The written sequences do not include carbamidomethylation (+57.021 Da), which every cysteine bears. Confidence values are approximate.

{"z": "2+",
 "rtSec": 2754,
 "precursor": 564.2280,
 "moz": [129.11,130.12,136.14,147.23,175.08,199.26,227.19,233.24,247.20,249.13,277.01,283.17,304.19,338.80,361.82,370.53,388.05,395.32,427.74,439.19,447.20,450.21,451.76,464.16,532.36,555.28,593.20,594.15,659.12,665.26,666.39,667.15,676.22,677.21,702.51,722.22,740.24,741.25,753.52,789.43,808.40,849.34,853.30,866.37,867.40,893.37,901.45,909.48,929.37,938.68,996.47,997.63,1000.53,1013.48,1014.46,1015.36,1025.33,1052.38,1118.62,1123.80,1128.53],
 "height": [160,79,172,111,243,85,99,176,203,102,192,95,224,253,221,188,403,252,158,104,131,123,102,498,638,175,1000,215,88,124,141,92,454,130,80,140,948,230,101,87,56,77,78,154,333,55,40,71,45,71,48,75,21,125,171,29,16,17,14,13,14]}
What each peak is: y1 175.08, y2 304.19, y3 464.16, y4 593.20, y5 740.24, y5++ 370.53, y6 853.30, b3 388.05, y3-NH3 447.20, y5-H2O 722.22, a2 247.20, parent-H2O++ 555.28, imm(Y) 136.14, y4 M+1 594.15, y5 M+1 741.25
Call: (-17.03)-QYIM(+15.99)ECER
Match probability: 99%
PTMs: cyclisation to pyroglutamate on the N-terminus and oxidation on M4; Molecular formula: C46H70N12O17S2; Mass error: -0.8 ppm; Explained intensity: 46%; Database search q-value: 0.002; Source protein: Crystallin, beta A1, like 1 (cryba1l1, A0A8M1N5I8); Measured neutral mass: 1126.441 Da; Residues whose order the peaks leave open: Q1-Y2

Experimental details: Sample: Danio rerio. Experimental condition: material: extracellular vesicles. Digestion of the proteins employed trypsin. Instrument = LTQ Orbitrap; fragmentation = HCD. Fragments were measured at unit resolution, so match them within 0.5 m/z.